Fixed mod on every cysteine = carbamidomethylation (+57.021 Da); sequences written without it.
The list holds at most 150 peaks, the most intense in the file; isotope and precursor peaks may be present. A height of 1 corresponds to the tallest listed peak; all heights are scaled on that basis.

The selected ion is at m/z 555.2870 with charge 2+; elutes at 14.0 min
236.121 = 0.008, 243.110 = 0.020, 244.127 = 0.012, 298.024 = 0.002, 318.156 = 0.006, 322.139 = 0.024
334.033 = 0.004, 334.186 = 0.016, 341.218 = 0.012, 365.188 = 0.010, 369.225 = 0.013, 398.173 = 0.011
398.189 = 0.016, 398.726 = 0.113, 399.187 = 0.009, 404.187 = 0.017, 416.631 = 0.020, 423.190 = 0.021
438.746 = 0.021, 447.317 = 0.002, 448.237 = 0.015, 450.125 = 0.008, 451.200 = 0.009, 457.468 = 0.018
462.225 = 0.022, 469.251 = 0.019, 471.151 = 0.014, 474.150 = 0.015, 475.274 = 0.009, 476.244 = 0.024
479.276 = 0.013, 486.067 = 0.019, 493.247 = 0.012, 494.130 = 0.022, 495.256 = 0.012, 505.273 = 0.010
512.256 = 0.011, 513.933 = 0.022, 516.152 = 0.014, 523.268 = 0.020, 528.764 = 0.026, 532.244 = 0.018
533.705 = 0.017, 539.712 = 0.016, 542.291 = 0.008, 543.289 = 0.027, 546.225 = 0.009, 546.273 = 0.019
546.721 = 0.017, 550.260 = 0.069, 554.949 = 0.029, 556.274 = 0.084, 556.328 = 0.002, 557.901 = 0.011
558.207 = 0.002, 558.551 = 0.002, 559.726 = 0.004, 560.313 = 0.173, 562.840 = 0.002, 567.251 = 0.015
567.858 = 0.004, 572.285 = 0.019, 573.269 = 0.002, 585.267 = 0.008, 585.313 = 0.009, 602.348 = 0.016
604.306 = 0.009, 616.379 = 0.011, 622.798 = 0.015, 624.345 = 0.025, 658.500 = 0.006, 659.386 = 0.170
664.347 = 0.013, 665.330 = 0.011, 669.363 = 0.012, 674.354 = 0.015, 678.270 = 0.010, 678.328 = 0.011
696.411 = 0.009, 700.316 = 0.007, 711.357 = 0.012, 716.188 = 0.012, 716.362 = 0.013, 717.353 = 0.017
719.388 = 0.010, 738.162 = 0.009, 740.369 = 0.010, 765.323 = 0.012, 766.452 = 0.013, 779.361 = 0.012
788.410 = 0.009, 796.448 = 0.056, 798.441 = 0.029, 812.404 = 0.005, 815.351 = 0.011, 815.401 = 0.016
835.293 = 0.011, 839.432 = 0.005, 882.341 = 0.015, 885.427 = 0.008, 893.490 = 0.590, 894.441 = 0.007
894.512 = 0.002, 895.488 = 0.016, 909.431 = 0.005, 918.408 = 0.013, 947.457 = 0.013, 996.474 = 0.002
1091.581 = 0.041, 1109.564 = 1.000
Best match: SEPHVQISGR
Conf.: 0.65
Alternative assignments: SEPHVQLSGR, probability 0.30
Precursor neutral mass: 1108.559 Da
Fragment ions for the first candidate: internal-PHV (334.186), internal-VQI (341.218), y7++ (398.726), y8-NH3++ (438.746), b4 (451.200), b5-H2O (532.244), y5-NH3 (543.289), precursor-H2O++ (546.273), b5 (550.260), y5 (560.313), y6 (659.386), b6 (678.328), y7 (796.448), y8 (893.490)

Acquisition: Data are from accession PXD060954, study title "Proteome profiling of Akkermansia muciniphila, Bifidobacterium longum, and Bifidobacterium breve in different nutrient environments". The biological source of the sample is Akkermansia muciniphila ATCC BAA-835. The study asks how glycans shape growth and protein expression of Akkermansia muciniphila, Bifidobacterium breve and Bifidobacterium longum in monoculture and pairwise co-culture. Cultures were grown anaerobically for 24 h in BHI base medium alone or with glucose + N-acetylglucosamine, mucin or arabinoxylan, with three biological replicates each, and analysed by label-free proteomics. Conditions of this sample: strain: ATCC BAA-835; treatment: monoculture; medium: BHI base medium; material: cell pellet; time: 24 h. For digestion, trypsin was used. Data acquired on timsTOF Pro.